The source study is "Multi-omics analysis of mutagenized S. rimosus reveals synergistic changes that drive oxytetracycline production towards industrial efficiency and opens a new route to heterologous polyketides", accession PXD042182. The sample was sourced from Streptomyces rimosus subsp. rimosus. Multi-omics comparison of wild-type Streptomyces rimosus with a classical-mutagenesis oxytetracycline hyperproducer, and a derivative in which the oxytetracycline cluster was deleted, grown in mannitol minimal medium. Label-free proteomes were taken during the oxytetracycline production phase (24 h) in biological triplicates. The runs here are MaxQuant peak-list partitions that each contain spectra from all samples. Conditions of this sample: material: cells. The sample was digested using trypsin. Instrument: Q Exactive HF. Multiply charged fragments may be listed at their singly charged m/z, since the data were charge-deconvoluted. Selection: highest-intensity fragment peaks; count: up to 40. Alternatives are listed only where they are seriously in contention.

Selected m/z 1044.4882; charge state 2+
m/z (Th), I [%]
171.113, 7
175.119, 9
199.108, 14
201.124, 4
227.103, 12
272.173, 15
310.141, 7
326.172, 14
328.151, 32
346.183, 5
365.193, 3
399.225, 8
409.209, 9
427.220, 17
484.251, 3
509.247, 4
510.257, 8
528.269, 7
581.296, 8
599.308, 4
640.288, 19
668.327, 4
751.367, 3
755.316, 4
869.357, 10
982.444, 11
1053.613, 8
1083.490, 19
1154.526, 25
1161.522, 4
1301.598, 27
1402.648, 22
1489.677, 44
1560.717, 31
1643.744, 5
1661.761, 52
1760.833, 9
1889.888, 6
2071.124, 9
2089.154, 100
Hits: {"TPEVTASTFATLNDMYGNR": 0.99}
Formula: C89H138N24O32S
Theoretical neutral mass: 2086.9630 Da
Precursor mass error: -0.5 ppm
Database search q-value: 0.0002
From protein: F420-dependent glucose-6-phosphate dehydrogenase (fgd3, A0ABY3YWT6)
Location: 70-88
Precursor neutral mass: 2086.962 Da
Order taken from the database: T1-P2, G17-N18
Matched peaks: y15 (1661.761), y13 (1489.677), b3 (328.151), y14 (1560.717), y11 (1301.598), y10 (1154.526), y12 (1402.648), y9 (1083.490), y5 (640.288), b4 (427.220), int. PEV (326.172), b2 (199.108), int. PE (227.103), y8 (982.444), y7 (869.357), y1 (175.119), y16 (1760.833), b4-H2O (409.209), a4 (399.225), b5-H2O (510.257), b6-H2O (581.296), b5 (528.269), a2 (171.113), b3-H2O (310.141), y17 (1889.888), y3 (346.183), y15-H2O (1643.744), b7-H2O (668.327), y6 (755.316), y4 (509.247), b6 (599.308), int. VT (201.124)